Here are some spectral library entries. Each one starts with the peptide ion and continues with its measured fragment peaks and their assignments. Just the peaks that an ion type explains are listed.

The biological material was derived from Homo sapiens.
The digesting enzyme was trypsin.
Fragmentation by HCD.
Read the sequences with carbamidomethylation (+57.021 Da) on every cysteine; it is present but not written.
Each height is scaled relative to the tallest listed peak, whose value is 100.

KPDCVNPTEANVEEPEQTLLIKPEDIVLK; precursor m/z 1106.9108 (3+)
129.1022 85 y1-H2O
130.0864 31 y1-NH3
147.1128 70 y1
260.1968 71 y2
341.1821 22 b3
355.1603 41 PEQ internal
472.3493 37 y4
613.7756 23 b11++
663.3120 37 b12++
682.3813 49 PEQTLL internal
714.3245 54 b6
795.4660 34 y7-H2O
813.4779 100 y7
868.5139 67 y15++
941.5690 76 y8
1041.4689 31 b9
1054.6599 56 y9
1112.5024 23 b10
1167.7338 59 y10
1280.8286 28 y11
1325.6227 26 b12
1583.6956 55 b14
1736.0215 31 y15
Confidence: 99%